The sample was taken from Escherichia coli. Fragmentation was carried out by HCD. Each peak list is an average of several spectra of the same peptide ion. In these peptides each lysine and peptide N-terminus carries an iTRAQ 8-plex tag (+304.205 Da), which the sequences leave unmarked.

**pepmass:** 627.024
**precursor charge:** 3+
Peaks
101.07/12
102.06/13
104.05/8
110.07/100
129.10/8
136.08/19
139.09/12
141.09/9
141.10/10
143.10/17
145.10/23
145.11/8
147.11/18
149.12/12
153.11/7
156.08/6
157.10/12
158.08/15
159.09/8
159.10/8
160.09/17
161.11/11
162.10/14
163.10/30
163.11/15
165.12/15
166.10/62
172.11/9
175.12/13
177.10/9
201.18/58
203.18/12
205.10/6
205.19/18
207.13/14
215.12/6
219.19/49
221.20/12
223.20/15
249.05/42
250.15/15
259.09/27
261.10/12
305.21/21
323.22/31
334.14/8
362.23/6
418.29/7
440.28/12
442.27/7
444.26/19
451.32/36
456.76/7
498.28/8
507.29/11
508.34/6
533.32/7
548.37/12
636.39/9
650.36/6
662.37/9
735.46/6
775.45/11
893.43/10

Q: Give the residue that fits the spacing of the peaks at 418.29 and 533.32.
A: Delta = 115.03; match: aspartate (D) (residue mass 115.03).

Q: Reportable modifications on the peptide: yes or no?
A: Modifications to report: none.

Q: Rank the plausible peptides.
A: IDELHTMVGAGK
Confidence: high, 99%

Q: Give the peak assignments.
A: {"y1": 451.32, "y2": 508.34, "y4": 636.39, "y5": 735.46, "b1": 418.29, "b2": 533.32, "b3": 662.37, "b4": 775.45, "b5 2+": 456.76, "b6 2+": 507.29, "b6-H2O 2+": 498.28, "E immonium": 102.06, "M immonium": 104.05, "H immonium": 110.07, "tag ion": 305.21}

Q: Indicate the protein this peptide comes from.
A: Chaperone protein ClpB (clpB, P63284), residues 277 to 288.

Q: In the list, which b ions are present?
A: b1, b2, b3, b4, b5 and b6.

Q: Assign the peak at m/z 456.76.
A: At m/z 456.76 the ion is b5 2+, which denotes the first 5 residues (IDELH), charge 2+.